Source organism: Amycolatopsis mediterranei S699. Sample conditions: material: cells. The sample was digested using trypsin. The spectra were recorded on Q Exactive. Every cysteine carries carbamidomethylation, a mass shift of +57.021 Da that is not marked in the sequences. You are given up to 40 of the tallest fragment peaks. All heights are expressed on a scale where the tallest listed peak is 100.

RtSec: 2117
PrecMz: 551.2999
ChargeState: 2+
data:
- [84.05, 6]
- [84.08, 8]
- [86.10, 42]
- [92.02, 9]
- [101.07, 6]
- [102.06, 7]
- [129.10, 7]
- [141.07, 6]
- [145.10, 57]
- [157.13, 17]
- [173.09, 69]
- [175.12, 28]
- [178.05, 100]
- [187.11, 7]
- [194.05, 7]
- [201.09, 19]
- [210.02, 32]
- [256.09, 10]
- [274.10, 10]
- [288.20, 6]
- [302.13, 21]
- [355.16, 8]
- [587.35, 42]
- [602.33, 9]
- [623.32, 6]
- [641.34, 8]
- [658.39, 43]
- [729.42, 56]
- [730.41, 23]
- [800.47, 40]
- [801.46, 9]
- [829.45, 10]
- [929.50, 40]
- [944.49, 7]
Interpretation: TAEAAAGLLER
Match probability: 0.99
Modified residues: none
Calculated monoisotopic mass: 1100.5826 Da
Error: +2.4 ppm
Intensity explained: 62%
Backbone bonds with an ion: 6 of 10
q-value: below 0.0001
Source protein: Peptidyl-dipeptidase Dcp (RAM_23615, A0A9R0NYY4)
Residues: 295-305
Order taken from the database: T1-A2, G7-E10
Fragment assignments:
- 84.05: imm. E-H2O
- 86.10: imm. L/I
- 102.06: imm. E
- 145.10: a2
- 173.09: b2
- 175.12: y1
- 201.09: int(AE)
- 302.13: b3
- 355.16: b4-H2O
- 587.35: y5
- 658.39: y6
- 729.42: y7
- 800.47: y8
- 929.50: y9